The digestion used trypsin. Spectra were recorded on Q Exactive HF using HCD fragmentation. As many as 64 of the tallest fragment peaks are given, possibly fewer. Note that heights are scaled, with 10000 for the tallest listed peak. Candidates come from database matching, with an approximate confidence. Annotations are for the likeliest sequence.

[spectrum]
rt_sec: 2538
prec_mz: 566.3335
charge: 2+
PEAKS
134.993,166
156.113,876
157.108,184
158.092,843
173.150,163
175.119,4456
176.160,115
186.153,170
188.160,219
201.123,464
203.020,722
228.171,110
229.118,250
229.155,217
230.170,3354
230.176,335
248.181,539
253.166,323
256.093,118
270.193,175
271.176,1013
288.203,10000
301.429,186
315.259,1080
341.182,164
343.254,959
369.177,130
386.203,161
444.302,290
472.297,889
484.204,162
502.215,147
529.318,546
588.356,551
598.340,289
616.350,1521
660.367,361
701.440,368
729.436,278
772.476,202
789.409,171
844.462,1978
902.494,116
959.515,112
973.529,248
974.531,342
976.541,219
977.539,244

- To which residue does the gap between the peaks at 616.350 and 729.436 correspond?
  Observed difference: 113.086. Matching residue: leucine or isoleucine (L/I). Residue mass: 113.084.

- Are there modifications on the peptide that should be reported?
  Yes, modified as follows: a TMT 6/10/11-plex tag on the N-terminus.

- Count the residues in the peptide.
  The peptide is 8 residues long.

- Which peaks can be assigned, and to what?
  175.12 is y1, 288.20 is y2, 660.37 is y6, 789.41 is y7, 343.25 is b1, 472.30 is b2, 529.32 is b3, 616.35 is b4, 729.44 is b5, 844.46 is b6, 157.11 is y1-H2O, 158.09 is y1-NH3, 270.19 is y2-H2O, 271.18 is y2-NH3, 386.20 is y3-NH3, 598.34 is b4-H2O, 315.26 is a1, 444.30 is a2, 588.36 is a4, 701.44 is a5, 201.12 is int SI, 229.12 is int ID, 230.17 is tag ion

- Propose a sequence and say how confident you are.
  [+229.1629]-IEGSIDIR - high, 99%

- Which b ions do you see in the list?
  b1, b2, b3, b4, b5 and b6.

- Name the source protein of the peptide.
  1-phosphatidylinositol 4,5-bisphosphate phosphodiesterase gamma-1 (Plcg1, Q62077), residues 69 to 76.

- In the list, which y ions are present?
  y1, y2, y6 and y7.

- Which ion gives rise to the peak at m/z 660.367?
  The annotation at m/z 660.367 is y6, which stands for the last 6 residues (GSIDIR), charge 1+.